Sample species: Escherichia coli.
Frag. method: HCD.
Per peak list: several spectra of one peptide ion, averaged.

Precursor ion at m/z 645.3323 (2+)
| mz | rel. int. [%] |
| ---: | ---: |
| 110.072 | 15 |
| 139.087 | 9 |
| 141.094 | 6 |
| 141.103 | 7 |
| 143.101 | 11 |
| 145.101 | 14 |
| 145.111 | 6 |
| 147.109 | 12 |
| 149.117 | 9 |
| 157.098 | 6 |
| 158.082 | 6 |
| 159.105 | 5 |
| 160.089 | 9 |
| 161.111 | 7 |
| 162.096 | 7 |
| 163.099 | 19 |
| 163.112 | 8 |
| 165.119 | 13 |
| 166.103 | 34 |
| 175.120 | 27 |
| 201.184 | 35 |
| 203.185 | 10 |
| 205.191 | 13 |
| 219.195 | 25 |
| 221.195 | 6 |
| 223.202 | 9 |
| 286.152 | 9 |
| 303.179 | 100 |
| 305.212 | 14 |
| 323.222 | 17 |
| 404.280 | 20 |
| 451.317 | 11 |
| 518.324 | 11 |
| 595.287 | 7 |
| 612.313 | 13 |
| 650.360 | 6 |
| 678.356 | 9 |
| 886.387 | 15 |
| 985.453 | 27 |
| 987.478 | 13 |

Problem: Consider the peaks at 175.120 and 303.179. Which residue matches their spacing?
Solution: The gap comes to 128.059. The residue that fits is glutamine (Q), residue mass 128.059.

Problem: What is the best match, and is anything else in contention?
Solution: [iTRAQ8plex]-VNC[Carbamidomethyl]PPDQR
P(correct): 99%

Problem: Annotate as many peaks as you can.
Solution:
175.120: y(1)
303.179: y(2)
612.313: y(5)
886.387: y(7)
404.280: b(1)
518.324: b(2)
678.356: b(3)
987.478: b(6)
286.152: y(2)-NH3
595.287: y(5)-NH3
650.360: a(3)
305.212: tag ion

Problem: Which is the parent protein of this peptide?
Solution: Cell division protein ZapA (zapA, P0ADS2), residues 17 to 24.